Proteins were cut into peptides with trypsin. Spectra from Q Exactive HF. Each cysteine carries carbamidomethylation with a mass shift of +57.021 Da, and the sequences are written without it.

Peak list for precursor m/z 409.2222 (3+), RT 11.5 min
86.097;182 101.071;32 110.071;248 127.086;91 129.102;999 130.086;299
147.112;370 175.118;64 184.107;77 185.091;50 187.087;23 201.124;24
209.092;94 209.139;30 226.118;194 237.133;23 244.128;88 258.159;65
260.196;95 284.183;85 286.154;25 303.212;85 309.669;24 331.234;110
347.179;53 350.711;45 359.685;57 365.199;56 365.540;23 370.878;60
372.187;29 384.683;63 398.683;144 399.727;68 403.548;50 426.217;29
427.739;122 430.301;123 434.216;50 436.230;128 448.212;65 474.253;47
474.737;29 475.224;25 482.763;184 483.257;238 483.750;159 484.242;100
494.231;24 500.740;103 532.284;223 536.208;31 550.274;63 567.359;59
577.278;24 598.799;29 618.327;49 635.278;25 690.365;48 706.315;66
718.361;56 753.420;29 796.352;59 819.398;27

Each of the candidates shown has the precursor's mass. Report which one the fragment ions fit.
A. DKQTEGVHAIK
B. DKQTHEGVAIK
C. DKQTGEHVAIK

Selected: C, DKQTGEHVAIK. Matched b and y ion counts: 10 for A, 11 for B and 13 for C.

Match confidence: 99%
Marked peaks: 86.10 [Imm-L/I] | 101.07 [Imm-Q] | 110.07 [Imm-H] | 129.10 [y1-18] | 130.09 [y1-17] | 147.11 [y1] | 209.14 [int(HV-28)] | 226.12 [b2-18] | 237.13 [int(HV)] | 244.13 [b2] | 260.20 [y2] | 284.18 [y5^2] | 331.23 [y3] | 370.88 [y10^3] | 372.19 [b3] | 398.68 [b7^2] | 403.55 [precursor-17^3] | 427.74 [y8^2] | 430.30 [y4] | 448.21 [b8^2] | 475.22 [b9-17^2] | 482.76 [y9-18^2] | 483.26 [y9-17^2] | 567.36 [y5] | 753.42 [y7] | 796.35 [b7]